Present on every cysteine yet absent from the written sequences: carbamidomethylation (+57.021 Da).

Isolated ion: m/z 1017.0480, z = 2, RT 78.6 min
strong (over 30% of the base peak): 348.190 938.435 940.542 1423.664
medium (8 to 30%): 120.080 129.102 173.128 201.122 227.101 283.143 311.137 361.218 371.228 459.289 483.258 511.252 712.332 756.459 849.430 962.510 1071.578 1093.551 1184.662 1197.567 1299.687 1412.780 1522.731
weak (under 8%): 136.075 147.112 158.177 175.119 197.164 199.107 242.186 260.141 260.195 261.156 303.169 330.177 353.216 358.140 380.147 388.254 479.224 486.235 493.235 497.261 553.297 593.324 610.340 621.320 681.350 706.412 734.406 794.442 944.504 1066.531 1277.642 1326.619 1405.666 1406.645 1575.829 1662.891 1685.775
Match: KLESYLDLMPSPSLAQLK
Conf.: 99%
Alternative assignments: nothing close
Modified residues: none
Calculated monoisotopic mass: 2032.0915 Da
Explained intensity: 36%
Source protein: HAUS augmin-like complex subunit 1 (Haus1, Q8BHX1)
Location: 237-254
Taxon: Mus musculus
Measured neutral mass: 2032.081 Da
Order not shown by the fragments: K1-L2, P10-S11, P12-L14
Labelled peaks: 147.112 = y1 +K, 260.195 = y2 +L, 388.254 = y3 +Q, 459.289 = y4 +A, 756.459 = y7 +PSL, 940.542 = y9 +PS, 1071.578 = y10 +M, 1184.662 = y11 +L, 1299.687 = y12 +D, 1412.780 = y13 +L, 1575.829 = y14 +Y, 1662.891 = y15 +S, 242.186 = b2 +KL, 371.228 = b3 +E, 621.320 = b5 +SY, 734.406 = b6 +L, 849.430 = b7 +D, 962.510 = b8 +L, 1093.551 = b9 +M, 1277.642 = b11 +PS, 129.102 = y1-H2O, 353.216 = b3-H2O, 944.504 = b8-H2O, 593.324 = a5, 706.412 = a6, 553.297 = int PSPSLA, 136.075 = imm. Y

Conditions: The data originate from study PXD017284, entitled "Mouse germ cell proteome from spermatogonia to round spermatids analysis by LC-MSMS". The sample was taken from Mus musculus. Sample details: material: male germ cells; fraction: fraction 5. Digestion: trypsin. The spectra come from Q Exactive HF, and fragmentation was by HCD.